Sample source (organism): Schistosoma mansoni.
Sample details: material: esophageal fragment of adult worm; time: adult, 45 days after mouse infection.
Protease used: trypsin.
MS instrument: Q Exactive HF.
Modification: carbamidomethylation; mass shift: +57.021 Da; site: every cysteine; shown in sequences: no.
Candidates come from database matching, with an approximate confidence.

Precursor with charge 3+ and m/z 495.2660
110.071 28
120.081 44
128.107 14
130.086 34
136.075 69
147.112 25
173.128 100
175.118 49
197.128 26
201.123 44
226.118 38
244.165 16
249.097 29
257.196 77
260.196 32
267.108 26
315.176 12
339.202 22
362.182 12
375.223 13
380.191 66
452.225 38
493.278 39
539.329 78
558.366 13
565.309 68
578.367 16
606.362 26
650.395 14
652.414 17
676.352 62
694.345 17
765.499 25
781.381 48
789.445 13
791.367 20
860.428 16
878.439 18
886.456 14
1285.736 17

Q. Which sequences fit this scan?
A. EHLLLPSEINYR
How sure: confident

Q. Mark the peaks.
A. immonium Y = 136.075, y4 = 565.309, b3 = 380.191, y5-H2O = 676.352, y1 = 175.118, y6 = 781.381, b4 = 493.278, y3 = 452.225, b2-H2O = 249.097, immonium H = 110.071, b2 = 267.108, b5 = 606.362, y7 = 878.439, y5 = 694.345, y7-H2O = 860.428, a5 = 578.367, b3-H2O = 362.182

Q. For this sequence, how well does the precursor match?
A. Error -4.6 ppm vs. calculated m/z 495.2683.

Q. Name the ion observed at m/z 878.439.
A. The annotation at m/z 878.439 is y7, which stands for the last 7 residues (PSEINYR), charge 1+.

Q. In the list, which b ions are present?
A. b2, b3, b4 and b5.